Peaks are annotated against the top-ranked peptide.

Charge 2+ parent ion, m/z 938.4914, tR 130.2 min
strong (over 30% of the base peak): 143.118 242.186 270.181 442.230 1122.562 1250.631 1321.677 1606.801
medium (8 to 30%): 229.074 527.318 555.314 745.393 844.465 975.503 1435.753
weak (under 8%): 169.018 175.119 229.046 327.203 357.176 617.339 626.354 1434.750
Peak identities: {"y1+": 175.119, "y5+": 617.339, "y6+": 745.393, "y7+": 844.465, "y8+": 975.503, "y9+": 1122.562, "y10+": 1250.631, "y11+": 1321.677, "y12+": 1434.750, "y14+": 1606.801, "b2+": 270.181, "b3+": 327.203, "b4+": 442.230, "b5+": 555.314, "b6+": 626.354, "a1+": 143.118, "a2+": 242.186, "a5+": 527.318, "int GDLA": 357.176}
Best match: [+57.0215]-IVGDLAQFMVQNNLTR (moderate)

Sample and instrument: The sample originates from Caenorhabditis elegans. Experimental condition: material: whole animals, neuronal proteins labelled by TurboID; genotype: pan-neuronal pkc-1(A160E) gain of function; pan-neuronal TurboID; time: young adult; extract: streptavidin-enriched proteins, total peptides. The digesting enzyme was trypsin. Which instrument and fragmentation? Q Exactive HF and HCD.